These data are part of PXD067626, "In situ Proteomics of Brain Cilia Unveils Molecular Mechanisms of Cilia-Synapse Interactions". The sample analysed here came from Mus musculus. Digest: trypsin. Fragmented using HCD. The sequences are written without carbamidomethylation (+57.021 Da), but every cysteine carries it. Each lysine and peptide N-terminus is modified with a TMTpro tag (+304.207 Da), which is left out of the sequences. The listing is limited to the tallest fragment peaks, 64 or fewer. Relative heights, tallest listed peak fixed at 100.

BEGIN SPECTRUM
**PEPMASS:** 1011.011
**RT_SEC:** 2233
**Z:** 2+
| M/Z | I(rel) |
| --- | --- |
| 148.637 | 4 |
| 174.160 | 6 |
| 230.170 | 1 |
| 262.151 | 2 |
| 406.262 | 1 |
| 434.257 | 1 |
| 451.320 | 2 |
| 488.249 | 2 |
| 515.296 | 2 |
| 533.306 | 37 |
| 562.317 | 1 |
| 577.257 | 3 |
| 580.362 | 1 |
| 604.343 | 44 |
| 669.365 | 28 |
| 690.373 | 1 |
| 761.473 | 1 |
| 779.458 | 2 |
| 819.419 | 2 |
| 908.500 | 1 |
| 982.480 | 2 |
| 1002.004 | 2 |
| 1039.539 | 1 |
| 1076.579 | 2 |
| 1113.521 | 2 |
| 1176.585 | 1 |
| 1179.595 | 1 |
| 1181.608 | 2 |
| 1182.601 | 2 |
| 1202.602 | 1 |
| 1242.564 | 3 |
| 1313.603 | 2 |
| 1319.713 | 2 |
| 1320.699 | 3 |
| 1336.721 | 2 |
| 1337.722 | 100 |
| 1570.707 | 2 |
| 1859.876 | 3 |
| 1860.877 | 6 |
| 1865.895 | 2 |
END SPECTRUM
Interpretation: EQQEYMEAQEK, probable
Modifications: only the fixed ones | Calculated mass: 2020.0069 Da | Matched intensity: 10% | Cleavages seen: 10 of 10 | Neutral mass: 2020.007 Da
Interpreted peaks:
406.262 → a1+
434.257 → b1+
451.320 → y1+
562.317 → b2+
580.362 → y2+
690.373 → b3+
779.458 → y4+
819.419 → b4+
908.500 → y5+
982.480 → b5+
1002.004 → p-H2O++
1039.539 → y6+
1113.521 → b6+
1202.602 → y7+
1242.564 → b7+
1313.603 → b8+
1570.707 → b10+